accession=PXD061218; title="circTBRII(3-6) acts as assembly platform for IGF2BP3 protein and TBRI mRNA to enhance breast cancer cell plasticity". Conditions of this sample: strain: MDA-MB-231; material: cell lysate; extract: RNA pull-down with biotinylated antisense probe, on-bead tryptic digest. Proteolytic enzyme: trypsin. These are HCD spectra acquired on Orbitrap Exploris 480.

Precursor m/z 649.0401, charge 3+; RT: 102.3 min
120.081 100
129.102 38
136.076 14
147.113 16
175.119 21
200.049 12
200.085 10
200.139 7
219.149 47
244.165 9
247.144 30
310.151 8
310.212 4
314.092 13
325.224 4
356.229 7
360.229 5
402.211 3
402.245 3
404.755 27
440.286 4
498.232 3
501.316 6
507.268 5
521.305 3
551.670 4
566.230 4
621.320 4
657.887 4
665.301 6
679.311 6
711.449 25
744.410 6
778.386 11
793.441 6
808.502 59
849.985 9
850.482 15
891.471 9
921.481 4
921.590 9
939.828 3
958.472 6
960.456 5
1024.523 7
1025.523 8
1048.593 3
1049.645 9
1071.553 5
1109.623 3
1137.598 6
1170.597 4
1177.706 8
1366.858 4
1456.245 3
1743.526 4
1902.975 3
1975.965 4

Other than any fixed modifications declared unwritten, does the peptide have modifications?
No, nothing to report.

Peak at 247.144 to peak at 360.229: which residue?
Observed 113.085, residue mass 113.084, matched to leucine or isoleucine (L/I).

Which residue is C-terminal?
Arginine, symbol R.

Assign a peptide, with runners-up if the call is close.
FVLVGDHQQLPPLVLNR
P(correct): 0.99

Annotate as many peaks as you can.
120.081,Imm-F
175.119,y1
219.149,a2
247.144,b2
310.212,internal PLV
356.229,y6^2
360.229,b3
402.245,y3
404.755,y7^2
440.286,internal LVLN
501.316,y4
507.268,internal HQQL
657.887,y11^2
711.449,y6
793.441,y14^2
808.502,y7
849.985,y15^2
850.482,y15^2 M+1
921.590,y8
1024.523,b9
1025.523,b9 M+1
1049.645,y9
1137.598,b10
1177.706,y10